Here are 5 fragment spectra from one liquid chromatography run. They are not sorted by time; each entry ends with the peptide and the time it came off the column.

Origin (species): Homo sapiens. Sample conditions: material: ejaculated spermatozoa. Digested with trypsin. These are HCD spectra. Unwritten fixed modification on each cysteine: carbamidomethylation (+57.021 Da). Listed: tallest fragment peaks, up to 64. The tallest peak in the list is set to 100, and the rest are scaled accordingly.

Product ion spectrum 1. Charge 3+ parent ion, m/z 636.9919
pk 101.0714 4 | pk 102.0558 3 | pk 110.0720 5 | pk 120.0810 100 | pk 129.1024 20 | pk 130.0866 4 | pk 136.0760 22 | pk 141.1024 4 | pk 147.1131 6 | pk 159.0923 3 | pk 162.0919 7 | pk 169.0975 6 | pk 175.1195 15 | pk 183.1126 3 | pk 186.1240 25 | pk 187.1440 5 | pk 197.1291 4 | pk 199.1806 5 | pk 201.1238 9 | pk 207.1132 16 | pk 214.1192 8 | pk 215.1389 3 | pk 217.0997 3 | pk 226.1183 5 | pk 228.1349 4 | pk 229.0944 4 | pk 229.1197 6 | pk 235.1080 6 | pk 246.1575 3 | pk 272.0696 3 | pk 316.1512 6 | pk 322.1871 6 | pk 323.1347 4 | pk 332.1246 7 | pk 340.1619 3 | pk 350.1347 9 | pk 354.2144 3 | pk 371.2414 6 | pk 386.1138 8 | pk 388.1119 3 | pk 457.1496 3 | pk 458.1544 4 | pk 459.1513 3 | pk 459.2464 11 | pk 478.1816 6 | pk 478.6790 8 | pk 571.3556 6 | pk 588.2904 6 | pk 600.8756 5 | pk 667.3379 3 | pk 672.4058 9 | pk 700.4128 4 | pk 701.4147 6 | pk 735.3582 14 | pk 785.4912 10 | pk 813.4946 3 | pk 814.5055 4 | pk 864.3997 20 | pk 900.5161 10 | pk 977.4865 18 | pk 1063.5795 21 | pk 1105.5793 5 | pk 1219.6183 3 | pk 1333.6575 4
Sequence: FSDLLNNKLEFEHFR (very high)
Interpreted peaks: {"102.0558": "immonium E", "110.0720": "immonium H", "120.0810": "immonium F", "175.1195": "y1", "201.1238": "int. DL-CO", "207.1132": "a2", "217.0997": "b2-H2O", "228.1349": "int. LN", "229.0944": "int. NN", "229.1197": "int. DL", "235.1080": "b2", "316.1512": "int. SDL", "322.1871": "y2", "332.1246": "b3-H2O", "350.1347": "b3", "459.2464": "y3", "588.2904": "y4", "667.3379": "y10^2", "735.3582": "y5", "864.3997": "y6", "977.4865": "y7", "1105.5793": "y8", "1219.6183": "y9", "1333.6575": "y10"}
RT: 40.2 min

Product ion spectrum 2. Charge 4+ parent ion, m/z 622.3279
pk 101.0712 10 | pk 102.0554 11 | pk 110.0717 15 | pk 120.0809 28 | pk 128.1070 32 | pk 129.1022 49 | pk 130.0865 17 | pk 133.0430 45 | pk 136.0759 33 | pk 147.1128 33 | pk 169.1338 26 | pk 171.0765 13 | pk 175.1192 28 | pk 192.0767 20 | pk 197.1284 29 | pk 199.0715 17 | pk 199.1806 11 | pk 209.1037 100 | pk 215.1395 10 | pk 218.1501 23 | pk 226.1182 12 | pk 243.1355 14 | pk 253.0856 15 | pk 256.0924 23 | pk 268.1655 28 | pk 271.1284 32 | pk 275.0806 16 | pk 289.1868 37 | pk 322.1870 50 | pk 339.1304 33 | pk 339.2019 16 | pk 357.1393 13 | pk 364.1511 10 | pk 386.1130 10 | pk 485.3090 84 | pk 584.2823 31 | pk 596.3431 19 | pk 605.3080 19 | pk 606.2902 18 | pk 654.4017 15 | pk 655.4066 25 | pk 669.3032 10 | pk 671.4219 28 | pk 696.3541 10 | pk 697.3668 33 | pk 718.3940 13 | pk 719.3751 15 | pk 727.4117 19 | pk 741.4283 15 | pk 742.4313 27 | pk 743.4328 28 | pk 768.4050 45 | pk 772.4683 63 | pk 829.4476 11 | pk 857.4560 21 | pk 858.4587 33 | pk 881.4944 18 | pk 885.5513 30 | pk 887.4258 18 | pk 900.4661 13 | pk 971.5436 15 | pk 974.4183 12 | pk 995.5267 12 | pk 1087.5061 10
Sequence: AHIFDLAINKYEAICNQPVAAK (very high)
Interpreted peaks: {"101.0712": "immonium Q", "102.0554": "immonium E", "110.0717": "immonium H", "120.0809": "immonium F", "129.1022": "y1-H2O", "130.0865": "y1-NH3", "133.0430": "immonium C(cam)", "136.0759": "immonium Y", "147.1128": "y1", "209.1037": "b2", "218.1501": "y2", "268.1655": "int. PVA", "289.1868": "y3", "322.1870": "b3", "339.2019": "int. PVAA", "364.1511": "int. YEA", "485.3090": "y5", "584.2823": "b5", "596.3431": "y6-NH3", "697.3668": "b6", "727.4117": "y7", "768.4050": "b7", "881.4944": "b8", "995.5267": "b9"}
RT: 41.7 min

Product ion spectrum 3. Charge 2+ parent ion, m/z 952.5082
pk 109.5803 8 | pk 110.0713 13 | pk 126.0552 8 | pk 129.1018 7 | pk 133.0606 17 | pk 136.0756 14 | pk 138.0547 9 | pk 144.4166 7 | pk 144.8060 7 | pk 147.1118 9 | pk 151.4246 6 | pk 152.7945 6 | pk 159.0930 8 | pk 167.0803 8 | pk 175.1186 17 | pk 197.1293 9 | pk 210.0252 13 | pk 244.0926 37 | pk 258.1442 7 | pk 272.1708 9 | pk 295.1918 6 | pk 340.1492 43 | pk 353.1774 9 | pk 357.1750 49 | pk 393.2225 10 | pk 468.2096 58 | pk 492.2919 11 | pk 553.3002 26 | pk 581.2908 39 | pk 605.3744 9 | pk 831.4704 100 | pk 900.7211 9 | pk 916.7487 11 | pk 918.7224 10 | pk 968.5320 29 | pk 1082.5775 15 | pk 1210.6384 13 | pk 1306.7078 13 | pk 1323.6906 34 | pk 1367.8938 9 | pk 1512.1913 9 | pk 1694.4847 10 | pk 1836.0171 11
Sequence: [-17.0265]-QLDQILQNHPEIVFAR (very high)
Interpreted peaks: {"110.0713": "immonium H", "175.1186": "y1", "197.1293": "a2", "244.0926": "int. DQ", "340.1492": "b3", "357.1750": "int. LDQ", "393.2225": "y3", "468.2096": "b4", "492.2919": "y4", "553.3002": "a5", "581.2908": "b5", "605.3744": "y5", "831.4704": "y7", "968.5320": "y8", "1082.5775": "y9", "1210.6384": "y10", "1306.7078": "y11-NH3"}
RT: 55.5 min

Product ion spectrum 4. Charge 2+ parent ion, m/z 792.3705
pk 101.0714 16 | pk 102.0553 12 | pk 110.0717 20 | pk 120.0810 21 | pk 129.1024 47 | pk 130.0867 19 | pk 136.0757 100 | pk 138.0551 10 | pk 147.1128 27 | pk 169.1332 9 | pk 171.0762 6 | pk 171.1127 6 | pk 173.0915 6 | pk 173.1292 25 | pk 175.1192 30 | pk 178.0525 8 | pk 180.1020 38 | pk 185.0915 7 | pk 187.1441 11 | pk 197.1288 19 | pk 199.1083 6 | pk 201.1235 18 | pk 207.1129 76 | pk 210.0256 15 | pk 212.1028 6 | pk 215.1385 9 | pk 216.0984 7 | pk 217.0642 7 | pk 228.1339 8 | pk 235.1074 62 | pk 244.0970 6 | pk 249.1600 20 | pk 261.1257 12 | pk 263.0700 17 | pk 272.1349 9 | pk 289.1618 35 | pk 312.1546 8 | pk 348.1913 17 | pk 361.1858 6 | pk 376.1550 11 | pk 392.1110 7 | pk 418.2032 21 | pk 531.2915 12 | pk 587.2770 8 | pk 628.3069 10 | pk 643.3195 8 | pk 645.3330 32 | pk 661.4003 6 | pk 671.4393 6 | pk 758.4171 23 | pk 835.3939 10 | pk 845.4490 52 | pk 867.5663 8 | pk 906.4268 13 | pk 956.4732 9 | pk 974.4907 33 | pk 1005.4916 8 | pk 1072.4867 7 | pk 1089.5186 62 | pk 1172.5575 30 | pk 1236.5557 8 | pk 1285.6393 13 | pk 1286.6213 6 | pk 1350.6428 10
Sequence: AYLM[+15.9949]DESLNLENR (very high)
Interpreted peaks: {"102.0553": "immonium E", "136.0757": "immonium Y", "173.1292": "int. SL-CO", "175.1192": "y1", "201.1235": "int. SL", "207.1129": "a2", "228.1339": "int. LN", "235.1074": "b2", "261.1257": "int. LM[+15.9949]", "263.0700": "int. M[+15.9949]D", "272.1349": "y2-NH3", "289.1618": "y2", "348.1913": "b3", "376.1550": "int. LM[+15.9949]D", "392.1110": "int. M[+15.9949]DE", "418.2032": "y3", "531.2915": "y4", "628.3069": "y5-NH3", "645.3330": "y5", "758.4171": "y6", "845.4490": "y7", "956.4732": "y8-H2O", "974.4907": "y8", "1072.4867": "y9-NH3", "1089.5186": "y9", "1172.5575": "y10-CH4SO", "1236.5557": "y10", "1285.6393": "y11-CH4SO"}
RT: 34.7 min

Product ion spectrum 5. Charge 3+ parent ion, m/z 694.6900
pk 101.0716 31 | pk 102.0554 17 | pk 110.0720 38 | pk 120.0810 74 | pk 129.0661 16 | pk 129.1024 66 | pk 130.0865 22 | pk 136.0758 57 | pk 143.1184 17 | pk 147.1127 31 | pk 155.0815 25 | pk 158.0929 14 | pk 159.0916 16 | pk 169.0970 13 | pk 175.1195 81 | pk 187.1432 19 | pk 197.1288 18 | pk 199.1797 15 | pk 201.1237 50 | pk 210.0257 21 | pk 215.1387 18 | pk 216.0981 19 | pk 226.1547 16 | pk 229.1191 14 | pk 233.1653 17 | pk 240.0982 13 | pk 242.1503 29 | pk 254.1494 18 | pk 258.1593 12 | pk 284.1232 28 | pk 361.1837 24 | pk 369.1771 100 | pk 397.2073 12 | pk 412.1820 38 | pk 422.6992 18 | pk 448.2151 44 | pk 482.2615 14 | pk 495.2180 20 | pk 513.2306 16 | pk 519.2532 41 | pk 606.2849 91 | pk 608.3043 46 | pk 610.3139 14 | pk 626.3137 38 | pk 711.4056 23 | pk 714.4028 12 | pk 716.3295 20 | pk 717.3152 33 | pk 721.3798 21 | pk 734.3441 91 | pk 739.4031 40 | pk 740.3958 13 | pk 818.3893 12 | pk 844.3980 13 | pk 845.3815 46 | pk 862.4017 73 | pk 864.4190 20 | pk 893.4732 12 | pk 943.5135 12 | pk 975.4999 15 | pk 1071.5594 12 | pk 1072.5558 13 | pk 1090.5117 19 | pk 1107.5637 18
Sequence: LPADQTLPGVDIQQSASGER (very high)
Interpreted peaks: {"101.0716": "immonium Q", "102.0554": "immonium E", "155.0815": "int. PG", "158.0929": "y1-NH3", "169.0970": "int. PA", "175.1195": "y1", "187.1432": "int. TL-CO", "197.1288": "int. TL-H2O", "201.1237": "int. DI-CO", "215.1387": "int. TL", "216.0981": "y4-NH3^2", "229.1191": "int. DI", "242.1503": "int. IQ", "254.1494": "int. PGV", "284.1232": "int. PAD", "361.1837": "y3", "369.1771": "int. PGVD", "397.2073": "b4", "412.1820": "int. PADQ", "422.6992": "y8-H2O^2", "448.2151": "y4", "482.2615": "int. PGVDI", "513.2306": "int. PADQT", "519.2532": "y5", "606.2849": "y6", "608.3043": "b6-H2O", "626.3137": "b6", "711.4056": "a7", "716.3295": "y7-H2O", "717.3152": "y7-NH3", "734.3441": "y7", "739.4031": "b7", "844.3980": "y8-H2O", "845.3815": "y8-NH3", "862.4017": "y8", "893.4732": "b9", "1090.5117": "y10", "1107.5637": "b11"}
RT: 36.1 min